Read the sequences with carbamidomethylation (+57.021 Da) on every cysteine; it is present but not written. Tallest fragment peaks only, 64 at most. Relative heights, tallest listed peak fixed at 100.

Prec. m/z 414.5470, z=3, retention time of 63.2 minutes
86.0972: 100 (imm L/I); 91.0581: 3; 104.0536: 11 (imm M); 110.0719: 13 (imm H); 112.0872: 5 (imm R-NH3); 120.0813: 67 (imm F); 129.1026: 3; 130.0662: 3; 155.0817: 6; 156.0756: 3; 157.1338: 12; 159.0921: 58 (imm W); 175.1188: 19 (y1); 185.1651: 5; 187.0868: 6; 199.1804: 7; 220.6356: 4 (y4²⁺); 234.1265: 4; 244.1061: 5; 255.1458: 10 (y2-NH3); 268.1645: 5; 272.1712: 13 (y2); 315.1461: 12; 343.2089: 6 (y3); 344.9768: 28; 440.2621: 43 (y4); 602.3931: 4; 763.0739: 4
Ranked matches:
- WLHSMFPAPR - 90%
Mods: none
Calculated monoisotopic mass: 1240.6175 Da
Precursor mass error: +1.3 ppm
Bond coverage: 4 of 9
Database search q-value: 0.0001
Protein: Patatin (Pden_1814, A1B317)
Protein's organism: Paracoccus denitrificans
Order not shown by the fragments: W1-F6

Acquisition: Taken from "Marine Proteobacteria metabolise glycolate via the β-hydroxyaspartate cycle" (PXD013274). Organism(s): Paracoccus denitrificans PD1222. Sample details: strain: PD1222; material: cells; time: mid-exponential phase; extract: SDS lysate, tryptic peptides (SP3). Enzyme: trypsin. These spectra were measured on Q Exactive.